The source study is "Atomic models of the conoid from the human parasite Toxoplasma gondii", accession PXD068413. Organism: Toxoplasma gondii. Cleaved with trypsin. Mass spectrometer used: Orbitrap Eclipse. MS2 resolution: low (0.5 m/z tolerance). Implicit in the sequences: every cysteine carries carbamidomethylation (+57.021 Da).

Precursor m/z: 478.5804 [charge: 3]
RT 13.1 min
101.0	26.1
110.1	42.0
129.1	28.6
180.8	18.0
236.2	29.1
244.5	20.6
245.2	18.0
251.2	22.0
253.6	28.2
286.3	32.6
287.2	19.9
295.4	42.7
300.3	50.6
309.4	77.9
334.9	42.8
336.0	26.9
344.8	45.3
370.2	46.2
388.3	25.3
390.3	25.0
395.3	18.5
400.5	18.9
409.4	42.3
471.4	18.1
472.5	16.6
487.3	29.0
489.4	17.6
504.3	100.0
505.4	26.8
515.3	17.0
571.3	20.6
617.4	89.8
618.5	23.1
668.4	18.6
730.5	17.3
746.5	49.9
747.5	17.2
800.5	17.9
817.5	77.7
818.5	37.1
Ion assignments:
390.3,y3
504.3,y4
746.5,y6
395.3,y10^3+
251.2,b2
388.3,b3
489.4,b4
344.8,b6^2+
487.3,y4-17
370.2,b3-18
471.4,b4-18
245.2,y2-17 or b4^2+
309.4,b5^2+ or y5^2+
400.5,b7-18^2+ or y7-18^2+
409.4,b7^2+ or y7^2+
617.4,y5 or b5
800.5,y7-17 or b7-17
817.5,y7 or b7
110.1,H immonium
505.4,y4 isotope
747.5,y6 isotope
Potential peptides:
* HLHTQAEINQSR | confident
Mods: none; Molecular formula: C59H96N22O20; Monoisotopic mass: 1432.7171 Da; Mass error: +1.6 ppm; Explained intensity: 62%; Backbone bonds with an ion: 6 of 11; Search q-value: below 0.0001; Protein's organism: Toxoplasma gondii